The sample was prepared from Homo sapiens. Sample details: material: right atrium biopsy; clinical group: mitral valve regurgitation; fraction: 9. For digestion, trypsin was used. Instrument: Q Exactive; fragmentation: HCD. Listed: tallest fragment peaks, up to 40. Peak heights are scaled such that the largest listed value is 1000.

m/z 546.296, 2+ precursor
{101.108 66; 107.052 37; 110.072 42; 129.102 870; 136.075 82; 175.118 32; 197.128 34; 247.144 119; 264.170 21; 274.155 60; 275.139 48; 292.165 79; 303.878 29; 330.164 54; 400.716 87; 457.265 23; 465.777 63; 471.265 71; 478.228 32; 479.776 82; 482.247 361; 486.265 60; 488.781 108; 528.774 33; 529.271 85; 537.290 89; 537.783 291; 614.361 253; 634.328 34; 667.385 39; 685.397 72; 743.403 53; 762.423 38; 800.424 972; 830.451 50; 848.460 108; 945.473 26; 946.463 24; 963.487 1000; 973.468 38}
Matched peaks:
101.108	a1
136.075	imm(Y)
197.128	PV internal
264.170	a2
274.155	b2-H2O
275.139	b2-NH3
292.165	b2
330.164	y3
400.716	y7^2
471.265	b8-NH3^2
478.228	b4
479.776	b8^2
482.247	y8^2
486.265	y4
537.290	prec-H2O^2
537.783	prec-NH3^2
614.361	y5
743.403	y6
762.423	b6
800.424	y7
945.473	y8-H2O
946.463	y8-NH3
963.487	y8
Suggested sequence: KYGEKRPVD
ID confidence: 99%
Calculated monoisotopic mass: 1090.5771 Da; Matched intensity: 69%; Backbone bonds with an ion: 7 of 8; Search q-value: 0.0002; Observed mass: 1090.577 Da; Order not shown by the fragments: P7-V8